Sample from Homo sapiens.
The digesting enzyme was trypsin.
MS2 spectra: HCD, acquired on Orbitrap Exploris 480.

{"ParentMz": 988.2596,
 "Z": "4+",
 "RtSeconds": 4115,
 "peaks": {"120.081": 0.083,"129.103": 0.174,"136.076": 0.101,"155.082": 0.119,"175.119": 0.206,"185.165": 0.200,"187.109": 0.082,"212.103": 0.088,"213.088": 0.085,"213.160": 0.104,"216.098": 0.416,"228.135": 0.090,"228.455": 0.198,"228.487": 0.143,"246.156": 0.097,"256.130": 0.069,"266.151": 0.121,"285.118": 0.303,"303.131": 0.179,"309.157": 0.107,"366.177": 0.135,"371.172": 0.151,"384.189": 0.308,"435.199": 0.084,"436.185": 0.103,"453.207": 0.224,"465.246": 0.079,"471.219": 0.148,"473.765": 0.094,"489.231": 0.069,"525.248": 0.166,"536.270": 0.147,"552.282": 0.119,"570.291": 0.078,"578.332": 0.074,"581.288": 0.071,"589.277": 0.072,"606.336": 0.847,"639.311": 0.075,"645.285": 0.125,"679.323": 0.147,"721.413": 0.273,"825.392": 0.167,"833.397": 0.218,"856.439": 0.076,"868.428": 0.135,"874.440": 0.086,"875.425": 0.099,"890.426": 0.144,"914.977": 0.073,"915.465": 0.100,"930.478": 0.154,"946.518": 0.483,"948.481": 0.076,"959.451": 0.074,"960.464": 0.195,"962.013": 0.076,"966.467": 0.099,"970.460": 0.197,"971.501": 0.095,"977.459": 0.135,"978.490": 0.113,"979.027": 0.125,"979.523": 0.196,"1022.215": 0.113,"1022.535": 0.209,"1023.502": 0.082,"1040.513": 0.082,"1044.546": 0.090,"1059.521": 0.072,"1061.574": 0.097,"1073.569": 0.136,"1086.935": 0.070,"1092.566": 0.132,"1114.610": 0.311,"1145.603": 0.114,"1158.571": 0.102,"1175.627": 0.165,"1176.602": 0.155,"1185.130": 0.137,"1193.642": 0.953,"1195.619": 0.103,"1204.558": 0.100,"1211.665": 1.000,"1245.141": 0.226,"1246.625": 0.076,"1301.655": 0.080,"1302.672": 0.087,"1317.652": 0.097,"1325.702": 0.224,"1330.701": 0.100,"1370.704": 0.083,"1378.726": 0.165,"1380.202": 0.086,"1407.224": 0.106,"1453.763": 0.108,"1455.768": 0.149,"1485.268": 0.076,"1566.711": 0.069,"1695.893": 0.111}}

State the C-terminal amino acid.
The residue is arginine (R).

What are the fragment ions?
155.082: internal GP; 175.119: y1; 185.165: internal VL-CO; 187.109: internal SV; 212.103: internal PN; 213.160: internal VL; 216.098: b2; 228.135: internal LN; 246.156: y2; 266.151: internal PPA; 285.118: b3-H2O; 303.131: b3; 309.157: internal NPP; 366.177: internal PGPN; 371.172: internal PGLC; 384.189: b4-H2O; 465.246: y8-NH3++; 471.219: b5-H2O; 473.765: y8++; 489.231: b5; 525.248: internal PGPGLC; 570.291: b6-H2O; 578.332: internal PGPNVL; 606.336: y11++; 721.413: y6; 868.428: b10-H2O; 946.518: y8; 966.467: b11-NH3; 1022.215: y30+++; 1040.513: b12; 1073.569: y32+++; 1092.566: y33+++; 1114.610: y10; 1185.130: y22-NH3++; 1193.642: y22++; 1211.665: y11; 1245.141: y23++; 1325.702: y12; 1378.726: y26++; 1407.224: y27++; 1453.763: y13; 1455.768: y28++; 1695.893: y15

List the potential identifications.
SQSVSVSGPGPGPGPGLCPGPNVLLNQQNPPAPQPQHLAR (secure)

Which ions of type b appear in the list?
b2, b3, b5 and b12.